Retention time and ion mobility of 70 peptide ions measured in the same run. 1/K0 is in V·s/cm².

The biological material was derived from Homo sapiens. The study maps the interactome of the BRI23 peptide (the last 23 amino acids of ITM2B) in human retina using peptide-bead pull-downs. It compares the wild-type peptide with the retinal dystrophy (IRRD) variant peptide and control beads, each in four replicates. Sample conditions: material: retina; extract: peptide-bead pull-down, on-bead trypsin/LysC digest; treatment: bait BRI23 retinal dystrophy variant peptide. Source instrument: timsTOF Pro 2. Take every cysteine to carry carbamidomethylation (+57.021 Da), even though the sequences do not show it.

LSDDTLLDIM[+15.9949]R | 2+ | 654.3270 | 38.3 min | 0.952
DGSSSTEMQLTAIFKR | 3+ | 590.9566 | 35.1 min | 0.849
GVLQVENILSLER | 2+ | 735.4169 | 39.7 min | 1.027
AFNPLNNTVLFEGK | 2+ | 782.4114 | 36.9 min | 1.053
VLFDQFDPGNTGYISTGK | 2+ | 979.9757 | 34.9 min | 1.168
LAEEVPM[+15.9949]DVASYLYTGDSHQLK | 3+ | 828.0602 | 37.9 min | 1.057
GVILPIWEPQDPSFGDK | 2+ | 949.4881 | 41.2 min | 1.158
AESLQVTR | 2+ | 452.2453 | 10.3 min | 0.793
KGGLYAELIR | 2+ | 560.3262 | 24.8 min | 0.907
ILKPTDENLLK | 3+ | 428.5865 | 20.1 min | 0.773
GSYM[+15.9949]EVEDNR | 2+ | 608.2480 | 12.9 min | 0.907
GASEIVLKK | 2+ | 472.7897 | 10.6 min | 0.822
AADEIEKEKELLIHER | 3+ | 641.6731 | 23.4 min | 0.907
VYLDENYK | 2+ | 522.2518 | 15.3 min | 0.883
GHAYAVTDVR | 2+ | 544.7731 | 10.3 min | 0.890
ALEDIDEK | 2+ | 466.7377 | 11.4 min | 0.808
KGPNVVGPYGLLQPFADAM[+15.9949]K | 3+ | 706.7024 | 37.5 min | 1.001
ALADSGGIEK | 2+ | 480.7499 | 9.6 min | 0.801
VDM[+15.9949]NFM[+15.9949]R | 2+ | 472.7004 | 24.0 min | 0.794
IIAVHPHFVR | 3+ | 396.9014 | 16.7 min | 0.757
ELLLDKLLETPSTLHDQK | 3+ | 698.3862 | 38.3 min | 0.975
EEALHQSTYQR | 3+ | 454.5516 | 7.5 min | 0.772
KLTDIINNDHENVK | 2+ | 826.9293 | 16.7 min | 1.080
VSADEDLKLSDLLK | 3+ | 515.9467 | 34.2 min | 0.827
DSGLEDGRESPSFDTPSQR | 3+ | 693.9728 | 16.5 min | 0.875
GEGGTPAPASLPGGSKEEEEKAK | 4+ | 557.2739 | 11.0 min | 0.871
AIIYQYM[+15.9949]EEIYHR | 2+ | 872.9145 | 37.1 min | 1.120
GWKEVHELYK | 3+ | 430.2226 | 15.5 min | 0.755
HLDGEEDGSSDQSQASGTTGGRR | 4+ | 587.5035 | 5.8 min | 0.883
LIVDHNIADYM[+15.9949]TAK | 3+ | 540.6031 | 30.7 min | 0.816
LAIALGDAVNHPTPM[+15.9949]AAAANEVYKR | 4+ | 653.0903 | 31.8 min | 0.948
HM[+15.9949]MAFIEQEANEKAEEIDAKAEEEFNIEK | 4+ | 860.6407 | 37.9 min | 1.080
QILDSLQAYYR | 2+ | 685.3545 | 33.2 min | 0.997
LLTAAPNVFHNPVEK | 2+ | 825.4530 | 27.4 min | 1.174
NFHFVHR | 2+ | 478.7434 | 11.0 min | 0.820
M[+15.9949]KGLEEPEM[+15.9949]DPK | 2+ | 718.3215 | 12.4 min | 1.013
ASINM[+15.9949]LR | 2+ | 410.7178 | 17.2 min | 0.764
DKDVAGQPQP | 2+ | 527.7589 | 7.7 min | 0.846
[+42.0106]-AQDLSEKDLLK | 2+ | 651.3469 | 26.1 min | 1.001
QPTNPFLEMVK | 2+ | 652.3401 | 36.3 min | 0.961
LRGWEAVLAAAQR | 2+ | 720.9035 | 34.3 min | 1.019
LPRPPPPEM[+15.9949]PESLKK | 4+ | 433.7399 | 19.3 min | 0.756
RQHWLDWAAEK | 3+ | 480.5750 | 23.9 min | 0.777
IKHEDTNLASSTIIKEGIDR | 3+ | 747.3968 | 20.6 min | 1.033
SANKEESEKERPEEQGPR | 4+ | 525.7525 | 5.1 min | 0.825
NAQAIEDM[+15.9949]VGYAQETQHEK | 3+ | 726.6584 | 31.3 min | 0.987
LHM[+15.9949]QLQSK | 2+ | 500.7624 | 5.1 min | 0.823
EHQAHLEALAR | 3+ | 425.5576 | 10.0 min | 0.811
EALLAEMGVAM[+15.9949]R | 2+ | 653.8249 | 36.1 min | 0.953
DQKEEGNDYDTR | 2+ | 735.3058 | 5.8 min | 0.969
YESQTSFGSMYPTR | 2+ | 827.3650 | 22.8 min | 1.066
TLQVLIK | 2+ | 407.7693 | 23.6 min | 0.766
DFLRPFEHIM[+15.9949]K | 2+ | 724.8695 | 33.7 min | 1.015
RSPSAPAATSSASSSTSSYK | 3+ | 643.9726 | 7.9 min | 0.946
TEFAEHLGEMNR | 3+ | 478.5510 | 18.3 min | 0.786
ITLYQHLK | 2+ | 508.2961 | 16.6 min | 0.893
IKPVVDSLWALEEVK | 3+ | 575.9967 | 38.2 min | 0.809
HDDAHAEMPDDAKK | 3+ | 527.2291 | 5.7 min | 0.808
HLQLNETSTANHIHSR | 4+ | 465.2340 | 9.8 min | 0.777
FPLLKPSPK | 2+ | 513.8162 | 20.0 min | 0.896
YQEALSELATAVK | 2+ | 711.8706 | 31.9 min | 1.022
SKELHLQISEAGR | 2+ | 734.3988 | 14.9 min | 1.007
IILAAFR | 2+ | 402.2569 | 30.4 min | 0.756
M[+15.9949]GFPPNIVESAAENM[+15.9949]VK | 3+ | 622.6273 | 40.9 min | 0.926
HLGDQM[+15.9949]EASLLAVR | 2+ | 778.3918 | 31.5 min | 1.052
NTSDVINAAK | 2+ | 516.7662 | 10.5 min | 0.816
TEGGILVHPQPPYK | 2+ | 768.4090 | 20.1 min | 1.063
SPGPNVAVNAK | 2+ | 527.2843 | 13.6 min | 0.876
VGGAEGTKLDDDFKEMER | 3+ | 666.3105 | 22.1 min | 0.927
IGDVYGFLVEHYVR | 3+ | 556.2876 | 39.3 min | 0.858